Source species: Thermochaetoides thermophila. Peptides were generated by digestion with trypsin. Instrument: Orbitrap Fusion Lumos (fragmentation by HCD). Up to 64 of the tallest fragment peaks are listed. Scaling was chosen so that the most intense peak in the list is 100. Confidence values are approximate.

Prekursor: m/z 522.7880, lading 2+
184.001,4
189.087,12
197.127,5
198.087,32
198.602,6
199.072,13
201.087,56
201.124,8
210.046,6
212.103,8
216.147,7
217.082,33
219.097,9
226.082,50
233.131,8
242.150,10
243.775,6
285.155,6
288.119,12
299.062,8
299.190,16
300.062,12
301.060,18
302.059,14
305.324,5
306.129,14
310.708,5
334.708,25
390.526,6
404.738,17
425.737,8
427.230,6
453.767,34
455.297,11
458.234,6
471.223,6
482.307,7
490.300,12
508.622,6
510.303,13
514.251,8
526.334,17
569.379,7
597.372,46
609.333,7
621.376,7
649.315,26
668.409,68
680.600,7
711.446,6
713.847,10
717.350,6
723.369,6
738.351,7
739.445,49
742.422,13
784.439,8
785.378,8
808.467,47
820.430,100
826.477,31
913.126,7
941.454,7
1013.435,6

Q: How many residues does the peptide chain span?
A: 12 amino acid residues.

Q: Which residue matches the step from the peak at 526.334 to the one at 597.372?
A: A difference of 71.038 is observed; it matches alanine (A), residue mass 71.037.

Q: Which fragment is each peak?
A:
- 668.41: b8
- 201.09: y2-18
- 739.45: b9
- 808.47: b10-18
- 597.37: b7
- 217.08: int(SE)
- 826.48: b10
- 334.71: b8^2+
- 404.74: b10-18^2+
- 526.33: b6
- 299.19: b7^2+
- 306.13: y3
- 199.07: int(SE-18)
- 189.09: int(SE-28)
- 288.12: y3-18
- 455.30: b5
- 219.10: y2
- 785.38: y10-18
- 569.38: a7
- 711.45: a9
- 285.16: int(AAAA)

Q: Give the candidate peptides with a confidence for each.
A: KLAAAAAAASEA (prob. 99%)

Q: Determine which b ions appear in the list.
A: b5, b6, b7, b8, b9 and b10.

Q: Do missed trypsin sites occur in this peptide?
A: 1, located after K1.

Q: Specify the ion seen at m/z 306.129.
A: The signal at m/z 306.129 is annotated y3: the last 3 residues (SEA), charge 1+.